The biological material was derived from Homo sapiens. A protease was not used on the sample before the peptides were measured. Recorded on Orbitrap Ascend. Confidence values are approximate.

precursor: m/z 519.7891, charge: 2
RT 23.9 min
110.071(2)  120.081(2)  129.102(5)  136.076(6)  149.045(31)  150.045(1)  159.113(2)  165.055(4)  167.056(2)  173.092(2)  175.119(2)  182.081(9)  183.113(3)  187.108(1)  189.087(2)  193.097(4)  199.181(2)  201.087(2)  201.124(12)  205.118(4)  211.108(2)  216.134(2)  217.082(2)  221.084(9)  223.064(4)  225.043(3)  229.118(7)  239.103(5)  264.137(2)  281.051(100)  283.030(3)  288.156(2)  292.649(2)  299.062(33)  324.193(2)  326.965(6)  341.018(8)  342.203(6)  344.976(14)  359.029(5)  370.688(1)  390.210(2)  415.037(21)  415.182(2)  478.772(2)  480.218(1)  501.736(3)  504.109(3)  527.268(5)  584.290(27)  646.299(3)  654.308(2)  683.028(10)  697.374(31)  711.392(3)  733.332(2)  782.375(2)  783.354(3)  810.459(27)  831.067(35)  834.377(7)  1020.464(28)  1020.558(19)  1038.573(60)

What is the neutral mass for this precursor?
1037.564 Da, from (m/z − 1.00728) × 2.

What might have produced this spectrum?
  EVIIGHQSR (99%)

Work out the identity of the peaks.
175.119: y1
390.210: y3
527.268: y4
264.137: y4²⁺
584.290: y5
292.649: y5²⁺
697.374: y6
810.459: y7
229.118: b2
342.203: b3
211.108: b2-H2O
324.193: b3-H2O
201.124: a2
1038.573: precursor
110.071: immonium H

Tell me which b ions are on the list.
b2 and b3.